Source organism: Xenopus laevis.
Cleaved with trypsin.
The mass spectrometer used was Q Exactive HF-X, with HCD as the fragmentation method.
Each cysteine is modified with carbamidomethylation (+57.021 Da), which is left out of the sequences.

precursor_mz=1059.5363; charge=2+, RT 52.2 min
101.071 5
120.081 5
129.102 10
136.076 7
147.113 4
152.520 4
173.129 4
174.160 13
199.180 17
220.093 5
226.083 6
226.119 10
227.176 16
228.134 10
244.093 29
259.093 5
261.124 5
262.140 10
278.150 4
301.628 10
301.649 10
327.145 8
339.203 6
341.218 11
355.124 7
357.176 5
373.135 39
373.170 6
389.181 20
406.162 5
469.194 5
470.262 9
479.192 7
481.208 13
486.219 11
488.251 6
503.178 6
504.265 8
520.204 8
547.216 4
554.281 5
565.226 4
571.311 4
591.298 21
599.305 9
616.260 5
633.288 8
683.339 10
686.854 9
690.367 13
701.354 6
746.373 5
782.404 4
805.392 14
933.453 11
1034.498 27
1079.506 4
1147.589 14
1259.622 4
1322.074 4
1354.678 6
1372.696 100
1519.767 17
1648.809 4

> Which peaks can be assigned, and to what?
147.11: y_1 | 262.14: y_2 | 504.27: y_4 | 591.30: y_5 | 690.37: y_6 | 805.39: y_7 | 933.45: y_8 | 1034.50: y_9 | 1147.59: y_10 | 1372.70: y_12 | 686.85: y_12 2+ | 1519.77: y_13 | 1648.81: y_14 | 227.18: b_2 | 341.22: b_3 | 470.26: b_4 | 599.31: b_5 | 746.37: b_6 | 129.10: y_1-H2O | 373.17: y_3-H2O | 1354.68: y_12-H2O | 199.18: a_2 | 571.31: a_5 | 226.08: int. NE-H2O | 226.12: int. PQ | 228.13: int. LN | 244.09: int. NE | 259.09: int. EE | 339.20: int. PQL | 355.12: int. NEE-H2O | 357.18: int. LNE | 373.14: int. NEE | 406.16: int. EEF | 486.22: int. LNEE | 520.20: int. NEEF | 683.34: int. PQLTQD | 101.07: imm Q | 120.08: imm F

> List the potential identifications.
LLNEEFPQLTQDVSLEDK (99%)

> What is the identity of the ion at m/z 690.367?
It is y_6 at m/z 690.367: the last 6 residues (VSLEDK), charge 1+.

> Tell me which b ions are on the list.
b2, b3, b4, b5 and b6.